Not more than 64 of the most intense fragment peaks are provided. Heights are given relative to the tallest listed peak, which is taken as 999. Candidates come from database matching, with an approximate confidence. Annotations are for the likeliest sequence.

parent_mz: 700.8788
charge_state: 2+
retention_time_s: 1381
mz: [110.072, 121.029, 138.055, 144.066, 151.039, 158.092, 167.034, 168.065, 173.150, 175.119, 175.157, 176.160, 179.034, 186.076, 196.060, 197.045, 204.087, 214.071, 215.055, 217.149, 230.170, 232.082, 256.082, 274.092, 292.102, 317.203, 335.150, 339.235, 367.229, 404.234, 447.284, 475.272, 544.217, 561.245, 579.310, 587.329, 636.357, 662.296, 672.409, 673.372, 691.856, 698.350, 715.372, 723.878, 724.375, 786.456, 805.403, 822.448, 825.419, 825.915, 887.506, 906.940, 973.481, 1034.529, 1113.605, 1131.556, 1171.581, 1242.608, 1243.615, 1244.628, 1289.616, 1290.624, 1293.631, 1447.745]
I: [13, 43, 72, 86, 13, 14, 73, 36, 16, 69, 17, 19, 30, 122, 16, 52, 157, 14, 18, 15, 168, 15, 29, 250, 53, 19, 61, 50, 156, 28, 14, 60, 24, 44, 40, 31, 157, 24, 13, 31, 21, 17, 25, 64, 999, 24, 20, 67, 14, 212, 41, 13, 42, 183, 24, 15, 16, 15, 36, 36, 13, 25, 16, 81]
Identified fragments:
ion	m/z
imm H	110.072
y1-NH3	158.092
y1	175.119
whole tag	230.170
a1	339.235
b1	367.229
b3	579.310
y8	822.448
y10	1034.529
Putative peptide: (+229.16)-HPDGVASVSFR
Confidence in the match: 0.90
Runners-up: none
PTMs: a TMT 6/10/11-plex tag on the N-terminus | Molecular formula: C59[13C]4H98N17[15N]O18 | Monoisotopic mass: 1399.7411 Da | Mass error: +1.4 ppm | Bonds covered: 3 of 10 | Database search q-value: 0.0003 | Source protein: 17S U2 SnRNP complex component HTATSF1 (Htatsf1, A6KSQ2) | Residues: 310-320 | Protein's organism: Rattus norvegicus

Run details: The sample is from Rattus norvegicus. Proteolysis: trypsin. MS instrument: Q Exactive HF | fragmentation: HCD.